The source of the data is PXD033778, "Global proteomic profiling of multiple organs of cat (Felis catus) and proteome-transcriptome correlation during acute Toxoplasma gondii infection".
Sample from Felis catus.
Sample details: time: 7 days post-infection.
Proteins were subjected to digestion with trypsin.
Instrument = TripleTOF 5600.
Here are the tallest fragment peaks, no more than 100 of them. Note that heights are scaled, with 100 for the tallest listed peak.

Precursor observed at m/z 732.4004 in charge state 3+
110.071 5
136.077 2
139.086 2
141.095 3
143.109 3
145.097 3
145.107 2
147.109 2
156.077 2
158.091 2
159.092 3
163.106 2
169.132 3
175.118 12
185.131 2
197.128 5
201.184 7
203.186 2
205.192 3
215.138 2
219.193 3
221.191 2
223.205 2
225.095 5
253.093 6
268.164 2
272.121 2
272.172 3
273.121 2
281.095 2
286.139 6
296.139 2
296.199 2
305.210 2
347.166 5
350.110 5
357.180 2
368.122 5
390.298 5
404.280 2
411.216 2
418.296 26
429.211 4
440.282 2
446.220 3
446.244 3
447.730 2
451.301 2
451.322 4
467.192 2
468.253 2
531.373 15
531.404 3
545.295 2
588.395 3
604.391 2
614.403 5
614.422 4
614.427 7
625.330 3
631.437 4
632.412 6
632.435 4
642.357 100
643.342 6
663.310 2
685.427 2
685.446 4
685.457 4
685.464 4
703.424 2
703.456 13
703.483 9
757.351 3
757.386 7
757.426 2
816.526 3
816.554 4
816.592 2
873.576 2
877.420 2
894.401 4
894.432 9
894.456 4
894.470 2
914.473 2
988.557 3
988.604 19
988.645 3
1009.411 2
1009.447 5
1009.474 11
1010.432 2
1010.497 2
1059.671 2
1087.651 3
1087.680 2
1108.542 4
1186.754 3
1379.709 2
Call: (itraq8)-LITAIGDVVNHDPVVGDR at M+1
Confidence in the match: 0.90
Lower-ranked matches: n/a
Modified residues: an iTRAQ 8-plex tag on the N-terminus | Theoretical neutral mass: 2193.2060 Da | Intensity explained: 58% | Order taken from the database: G16-D17
Ions assigned:
y6: 642.357
b1: 418.296
b7: 988.604
b2: 531.373
b4: 703.456
y1: 175.118
y8: 894.432
y7: 757.386
int(HD): 253.093
int(IGD): 286.139
int(PV): 197.128
y3: 347.166
imm(H): 110.071
a1: 390.298
b3: 632.435
b5: 816.554
b4-H2O: 685.457
y4-NH3: 429.211
b3-H2O: 614.422
b9: 1186.754
y4: 446.244
y6-NH3: 625.330
int(PV-CO): 169.132
y2-NH3: 273.121
b6: 873.576
b8: 1087.680
y1-NH3: 158.091
int(PVV): 296.199
int(AI): 185.131
int(AIGD): 357.180
y8(2+): 447.730
y5: 545.295
a8: 1059.671
y8-NH3: 877.420
int(IT): 215.138